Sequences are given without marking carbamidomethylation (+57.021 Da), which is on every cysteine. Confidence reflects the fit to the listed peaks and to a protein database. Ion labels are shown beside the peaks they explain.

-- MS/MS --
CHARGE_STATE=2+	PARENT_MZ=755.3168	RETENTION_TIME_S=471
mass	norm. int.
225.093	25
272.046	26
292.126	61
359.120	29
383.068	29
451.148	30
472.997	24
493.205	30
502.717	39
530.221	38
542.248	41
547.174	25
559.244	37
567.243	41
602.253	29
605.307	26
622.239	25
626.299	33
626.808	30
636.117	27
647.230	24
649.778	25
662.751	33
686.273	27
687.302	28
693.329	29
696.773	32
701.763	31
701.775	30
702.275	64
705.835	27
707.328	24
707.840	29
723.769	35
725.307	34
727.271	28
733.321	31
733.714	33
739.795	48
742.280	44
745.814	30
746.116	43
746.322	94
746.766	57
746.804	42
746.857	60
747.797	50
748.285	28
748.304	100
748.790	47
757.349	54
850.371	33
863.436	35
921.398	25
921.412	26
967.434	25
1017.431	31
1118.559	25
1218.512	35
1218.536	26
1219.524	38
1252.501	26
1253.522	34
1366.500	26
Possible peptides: no peptide assigned
Observed mass: 1508.619 Da

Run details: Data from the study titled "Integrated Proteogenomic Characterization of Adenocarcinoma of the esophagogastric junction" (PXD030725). The biological material was derived from Homo sapiens. Sample details: material: esophagogastric junction tissue. Digestion: trypsin. The instrument was autoflex.